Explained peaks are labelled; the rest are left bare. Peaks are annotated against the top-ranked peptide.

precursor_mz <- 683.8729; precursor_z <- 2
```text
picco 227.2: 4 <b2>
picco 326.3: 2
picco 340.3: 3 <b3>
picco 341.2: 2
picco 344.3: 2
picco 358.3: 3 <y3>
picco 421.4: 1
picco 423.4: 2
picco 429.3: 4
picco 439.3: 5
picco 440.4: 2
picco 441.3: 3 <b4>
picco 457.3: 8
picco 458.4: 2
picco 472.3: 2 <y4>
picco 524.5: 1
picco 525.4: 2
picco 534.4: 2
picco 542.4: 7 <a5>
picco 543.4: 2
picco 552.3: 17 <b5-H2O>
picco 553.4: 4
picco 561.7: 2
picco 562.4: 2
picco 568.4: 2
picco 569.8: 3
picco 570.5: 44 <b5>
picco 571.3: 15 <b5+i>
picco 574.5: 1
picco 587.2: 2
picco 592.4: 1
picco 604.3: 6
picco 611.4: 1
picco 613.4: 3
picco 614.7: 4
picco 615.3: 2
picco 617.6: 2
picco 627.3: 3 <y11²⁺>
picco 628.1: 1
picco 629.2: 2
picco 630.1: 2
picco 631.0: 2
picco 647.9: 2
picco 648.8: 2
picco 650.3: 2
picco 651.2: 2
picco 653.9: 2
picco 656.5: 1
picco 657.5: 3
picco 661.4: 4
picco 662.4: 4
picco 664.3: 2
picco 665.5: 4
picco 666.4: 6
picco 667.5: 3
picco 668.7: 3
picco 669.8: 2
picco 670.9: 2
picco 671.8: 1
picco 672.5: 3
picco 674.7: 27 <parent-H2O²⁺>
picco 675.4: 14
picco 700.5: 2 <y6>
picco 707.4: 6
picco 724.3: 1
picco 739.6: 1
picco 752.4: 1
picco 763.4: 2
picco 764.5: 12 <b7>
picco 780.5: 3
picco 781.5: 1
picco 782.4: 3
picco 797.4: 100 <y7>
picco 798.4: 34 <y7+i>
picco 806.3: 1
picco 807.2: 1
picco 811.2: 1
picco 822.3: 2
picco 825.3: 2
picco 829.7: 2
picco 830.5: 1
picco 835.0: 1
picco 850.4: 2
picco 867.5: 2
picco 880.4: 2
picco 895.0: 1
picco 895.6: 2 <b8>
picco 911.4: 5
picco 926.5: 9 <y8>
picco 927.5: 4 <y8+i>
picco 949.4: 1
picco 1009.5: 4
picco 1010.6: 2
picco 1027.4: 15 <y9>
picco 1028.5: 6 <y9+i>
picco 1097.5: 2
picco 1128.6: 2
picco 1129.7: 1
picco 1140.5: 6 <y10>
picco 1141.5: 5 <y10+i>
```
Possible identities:
1. ILLTEPPMNPNK: near certain, 99%
Formula: C61H103N15O18S
Theoretical neutral mass: 1365.7326 Da
Intensity explained: 62%
Bonds covered: 9 of 11
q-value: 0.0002
Precursor neutral mass: 1365.731 Da

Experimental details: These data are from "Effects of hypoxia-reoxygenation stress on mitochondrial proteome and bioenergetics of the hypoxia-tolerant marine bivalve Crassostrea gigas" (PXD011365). The sample was sourced from Magallana gigas. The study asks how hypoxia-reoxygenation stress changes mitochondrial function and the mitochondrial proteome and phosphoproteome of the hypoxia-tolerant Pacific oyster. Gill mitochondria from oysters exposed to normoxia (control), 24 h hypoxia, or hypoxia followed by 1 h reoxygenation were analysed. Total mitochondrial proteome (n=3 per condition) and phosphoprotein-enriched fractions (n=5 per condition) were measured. Conditions of this sample: material: gill mitochondria; extract: phosphoprotein-enriched mitochondrial proteins. The digesting enzyme was trypsin. Fragment masses are of low resolution, good to about 0.5 m/z.